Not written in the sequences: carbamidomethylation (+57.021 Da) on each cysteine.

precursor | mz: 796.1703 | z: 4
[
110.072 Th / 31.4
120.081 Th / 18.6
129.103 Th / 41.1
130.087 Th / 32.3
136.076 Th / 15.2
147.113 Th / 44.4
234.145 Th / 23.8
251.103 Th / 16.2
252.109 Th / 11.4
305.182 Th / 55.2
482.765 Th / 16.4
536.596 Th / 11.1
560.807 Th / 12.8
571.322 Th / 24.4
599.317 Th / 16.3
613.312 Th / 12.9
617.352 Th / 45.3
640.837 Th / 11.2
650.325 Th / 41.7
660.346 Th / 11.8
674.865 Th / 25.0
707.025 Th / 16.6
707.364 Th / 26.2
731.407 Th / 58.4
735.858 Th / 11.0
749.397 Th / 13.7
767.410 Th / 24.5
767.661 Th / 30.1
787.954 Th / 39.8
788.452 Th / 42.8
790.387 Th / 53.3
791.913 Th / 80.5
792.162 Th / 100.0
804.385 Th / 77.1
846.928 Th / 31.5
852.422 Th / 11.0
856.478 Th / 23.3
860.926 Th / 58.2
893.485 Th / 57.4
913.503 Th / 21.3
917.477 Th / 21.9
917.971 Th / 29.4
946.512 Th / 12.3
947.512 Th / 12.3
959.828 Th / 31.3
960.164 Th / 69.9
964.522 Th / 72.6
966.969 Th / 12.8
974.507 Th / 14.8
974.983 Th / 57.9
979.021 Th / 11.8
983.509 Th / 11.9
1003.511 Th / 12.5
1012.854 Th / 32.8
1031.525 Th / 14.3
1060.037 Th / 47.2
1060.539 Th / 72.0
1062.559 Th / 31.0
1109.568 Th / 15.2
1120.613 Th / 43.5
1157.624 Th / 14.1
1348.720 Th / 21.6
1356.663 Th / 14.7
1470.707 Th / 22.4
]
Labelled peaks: 147.113 y1 +K, 234.145 y2 +S, 305.182 y3 +A, 893.485 y8, 964.522 y9 +A, 482.765 y9^2, 1120.613 y11 +GV, 560.807 y11^2, 617.352 y12^2 +I, 1348.720 y13 +D, 674.865 y13^2, 731.407 y14^2 +I, 787.954 y15^2 +L, 856.478 y16^2 +H, 571.322 y16^3, 913.503 y17^2 +N, 979.021 y18^2 +M, 707.364 y19^3 +Y, 767.410 y27^4, 749.397 b6, 1062.559 b9 +IAE, 613.312 b10^2 +Y, 1356.663 b11 +M, 1470.707 b12 +N, 735.858 b12^2, 804.385 b13^2 +H, 536.596 b13^3, 860.926 b14^2 +L, 917.477 b15^2 +I, 974.983 b16^2 +D, 650.325 b16^3, 1031.525 b17^2 +I, 1060.037 b18^2 +G, 707.025 b18^3, 1109.568 b19^2 +V, 959.828 b25^3, 983.509 b26^3 +A, 129.103 y1-H2O, 130.087 y1-NH3, 946.512 y9-H2O, 852.422 b14-NH3^2, 251.103 a2, 791.913 parent-NH3^4, 252.109 int(NH), 110.072 immonium H, 120.081 immonium F, 136.076 immonium Y, 767.661 y27^4 13C, 788.452 y15^2 13C, 792.162 parent-NH3^4 13C, 917.971 b15^2 13C, 947.512 y9-H2O 13C, 960.164 b25^3 13C, 1060.539 b18^2 13C
Putative peptide: DYVRSKIAEYMNHLIDIGVAGFRIDASK
ID confidence: 0.50
Not ruled out: DYVRSKIAEYMNHLIDIGVAGFRLDASK, 0.50
I/L variants: identical fragment masses.

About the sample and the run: The analysed material came from Homo sapiens. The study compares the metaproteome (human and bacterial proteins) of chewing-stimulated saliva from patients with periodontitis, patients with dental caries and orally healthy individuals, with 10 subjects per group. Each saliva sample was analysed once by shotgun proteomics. The sample: material: stimulated saliva; extract: LysC and trypsin digest; method: nano-LC C18 reversed phase, Q Exactive HF, top12 DDA HCD. The sample was digested using trypsin. Peptide fragmentation: HCD.